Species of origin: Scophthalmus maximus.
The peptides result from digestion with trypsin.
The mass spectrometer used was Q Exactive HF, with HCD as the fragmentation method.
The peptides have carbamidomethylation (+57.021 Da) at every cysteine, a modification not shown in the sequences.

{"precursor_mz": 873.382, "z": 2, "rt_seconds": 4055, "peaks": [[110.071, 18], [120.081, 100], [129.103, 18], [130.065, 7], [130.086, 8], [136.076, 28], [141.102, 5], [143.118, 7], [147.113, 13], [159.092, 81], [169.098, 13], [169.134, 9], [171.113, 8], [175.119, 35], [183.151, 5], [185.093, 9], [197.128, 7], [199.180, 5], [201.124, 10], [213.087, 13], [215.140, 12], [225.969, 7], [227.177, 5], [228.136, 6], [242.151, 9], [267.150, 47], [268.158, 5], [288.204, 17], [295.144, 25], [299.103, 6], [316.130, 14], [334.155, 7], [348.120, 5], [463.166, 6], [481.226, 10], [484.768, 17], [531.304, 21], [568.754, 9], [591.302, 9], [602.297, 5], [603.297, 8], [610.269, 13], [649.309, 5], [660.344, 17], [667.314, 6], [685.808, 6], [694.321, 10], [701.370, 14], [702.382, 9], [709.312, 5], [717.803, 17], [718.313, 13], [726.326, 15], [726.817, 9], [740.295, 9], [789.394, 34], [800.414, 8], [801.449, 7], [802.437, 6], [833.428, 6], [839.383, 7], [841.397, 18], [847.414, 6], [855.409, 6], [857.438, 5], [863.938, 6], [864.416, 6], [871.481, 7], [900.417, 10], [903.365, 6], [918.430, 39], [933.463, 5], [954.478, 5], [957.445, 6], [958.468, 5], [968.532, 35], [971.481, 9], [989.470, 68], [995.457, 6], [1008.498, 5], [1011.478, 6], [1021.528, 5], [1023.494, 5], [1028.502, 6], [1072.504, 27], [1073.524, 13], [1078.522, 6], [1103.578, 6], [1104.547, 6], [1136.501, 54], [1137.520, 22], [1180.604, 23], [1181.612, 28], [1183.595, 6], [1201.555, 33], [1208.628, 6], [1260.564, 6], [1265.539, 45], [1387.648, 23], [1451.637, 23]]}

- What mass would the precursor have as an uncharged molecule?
  Neutral mass: 1744.749 Da; formula: (m/z − 1.00728) × 2.

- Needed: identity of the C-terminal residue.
  It is arginine (R).

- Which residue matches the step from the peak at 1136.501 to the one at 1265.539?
  The difference is 129.038, which corresponds to glutamate (E), residue mass 129.043.

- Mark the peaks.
  120.081 is immonium F; 159.092 is immonium W; 175.119 is y1; 267.150 is a2; 288.204 is y2; 295.144 is b2; 316.130 is internal WE; 334.155 is internal FW; 348.120 is internal EM[Oxidation]A; 463.166 is internal WEM[Oxidation]; 481.226 is b3; 531.304 is y4; 568.754 is y9²⁺; 610.269 is b4; 660.344 is y5; 694.321 is y11-CH4SO²⁺; 717.803 is y11-NH3²⁺; 726.326 is y11²⁺; 789.394 is y6; 900.417 is y7-H2O; 918.430 is y7; 989.470 is y8; 1072.504 is y9-CH4SO; 1136.501 is y9; 1201.555 is y10-CH4SO; 1265.539 is y10; 1451.637 is y11

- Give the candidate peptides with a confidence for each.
  FFWEM[Oxidation]AEEEGWIR
Reliability: confident, 99%